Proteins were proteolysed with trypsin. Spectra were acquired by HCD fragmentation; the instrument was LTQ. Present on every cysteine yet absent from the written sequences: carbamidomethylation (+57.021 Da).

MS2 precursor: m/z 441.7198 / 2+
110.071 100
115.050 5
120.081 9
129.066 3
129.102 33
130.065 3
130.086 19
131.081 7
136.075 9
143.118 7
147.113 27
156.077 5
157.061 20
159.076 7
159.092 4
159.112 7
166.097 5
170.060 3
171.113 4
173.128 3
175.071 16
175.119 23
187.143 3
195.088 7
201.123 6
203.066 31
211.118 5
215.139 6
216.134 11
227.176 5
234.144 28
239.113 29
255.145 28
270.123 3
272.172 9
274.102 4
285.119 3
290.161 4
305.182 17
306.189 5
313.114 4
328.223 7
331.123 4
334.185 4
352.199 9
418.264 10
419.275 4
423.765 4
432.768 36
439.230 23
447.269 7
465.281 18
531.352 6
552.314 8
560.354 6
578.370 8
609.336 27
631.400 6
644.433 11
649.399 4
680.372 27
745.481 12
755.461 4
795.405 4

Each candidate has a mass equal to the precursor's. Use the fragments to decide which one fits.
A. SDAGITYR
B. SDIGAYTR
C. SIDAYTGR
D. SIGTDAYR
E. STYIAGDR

Candidate A.

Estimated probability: 99%
Fragment ions: 175.119 y1; 439.230 y3; 552.314 y4; 609.336 y5; 680.372 y6; 795.405 y7; 203.066 b2; 274.102 b3; 331.123 b4; 313.114 b4-18; 175.071 a2; 136.075 immonium Y
Looks chimeric with: HTIIIASK (2+), giving 147.113 y1; 234.144 y2; 239.113 b2; 305.182 y3; 352.199 b3; 418.264 y4; 465.281 b4; 531.352 y5; 644.433 y6; 649.399 b6; 745.481 y7